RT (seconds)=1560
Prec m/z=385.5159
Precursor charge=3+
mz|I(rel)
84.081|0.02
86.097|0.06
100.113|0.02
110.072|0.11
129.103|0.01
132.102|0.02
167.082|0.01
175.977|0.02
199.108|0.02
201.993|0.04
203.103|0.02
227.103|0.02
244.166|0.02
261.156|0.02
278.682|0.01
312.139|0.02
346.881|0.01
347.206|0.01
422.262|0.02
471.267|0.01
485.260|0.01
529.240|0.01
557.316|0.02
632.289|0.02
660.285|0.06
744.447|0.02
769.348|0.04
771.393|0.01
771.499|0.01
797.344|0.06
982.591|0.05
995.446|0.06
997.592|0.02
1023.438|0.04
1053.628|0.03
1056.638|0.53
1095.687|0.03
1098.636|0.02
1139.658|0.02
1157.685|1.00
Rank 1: HQEQHHPEL, probability 0.55
Ion assignments:
- 86.10: imm(L/I)
- 110.07: imm(H)
- 132.10: y1
- 632.29: a5
- 660.29: b5
- 769.35: a6
- 797.34: b6
- 995.45: a8
- 1023.44: b8

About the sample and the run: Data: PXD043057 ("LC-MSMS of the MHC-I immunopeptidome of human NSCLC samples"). Taxonomy: Homo sapiens. Recorded for this sample: material: lung tumor tissue; clinical group: non-small cell lung carcinoma; extract: MHC class I immunoprecipitation (W6/32), eluted peptides. The peptides were not produced by a protease digestion step. Instrument for these spectra: orbitrap.